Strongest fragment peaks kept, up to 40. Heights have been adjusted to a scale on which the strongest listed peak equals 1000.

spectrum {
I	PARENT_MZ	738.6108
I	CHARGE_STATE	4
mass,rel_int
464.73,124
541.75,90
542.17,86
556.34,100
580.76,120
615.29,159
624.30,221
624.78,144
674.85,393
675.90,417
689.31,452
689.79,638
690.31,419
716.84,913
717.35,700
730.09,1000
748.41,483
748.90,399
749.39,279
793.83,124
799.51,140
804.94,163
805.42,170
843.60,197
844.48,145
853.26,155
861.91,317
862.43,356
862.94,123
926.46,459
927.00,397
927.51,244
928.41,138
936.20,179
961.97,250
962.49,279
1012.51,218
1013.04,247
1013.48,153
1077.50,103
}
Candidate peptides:
  KQDIADQETAENLFTSSTEPSENKIR [0.90]
Modified residues: none; Molecular formula: C123H199N35O49; Explained intensity: 31%; Bonds covered: 12 of 25; Organism: Saccharomyces cerevisiae; Measured neutral mass: 2950.414 Da; Order taken from the database: K1-A5, D6-Q7, S17-E19, P20-R26
Assigned peaks: 748.41 -> y13++ | 926.46 -> y16++ | 674.85 -> y12++ | 862.43 -> y15++ | 961.97 -> y17++ | 624.30 -> y11++ | 1012.51 -> y18++ or b9-NH3 | 843.60 -> y7 | 804.94 -> y14++ | 615.29 -> b11++ | 853.26 -> b15++ or y15-H2O++ | 799.51 -> b7 or y21+++ | 464.73 -> b8++ | 580.76 -> y10++ | 1077.50 -> y19++ | 556.34 -> b5

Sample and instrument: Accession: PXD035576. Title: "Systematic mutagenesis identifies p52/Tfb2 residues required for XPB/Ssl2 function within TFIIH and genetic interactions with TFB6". The sample analysed here came from Saccharomyces cerevisiae. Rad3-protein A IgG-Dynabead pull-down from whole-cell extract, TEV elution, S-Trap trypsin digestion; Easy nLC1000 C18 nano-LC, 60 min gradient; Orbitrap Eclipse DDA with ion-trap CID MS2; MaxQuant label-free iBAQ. Recorded for this sample: material: Rad3-protein A immunoprecipitate (TFIIH) from whole-cell extract; medium: CSM minus leucine; extract: IgG pull-down, TEV elution, trypsin digest. The proteins were cleaved with trypsin. The instrument was Orbitrap Eclipse. Fragment masses are of low resolution, good to about 0.5 m/z.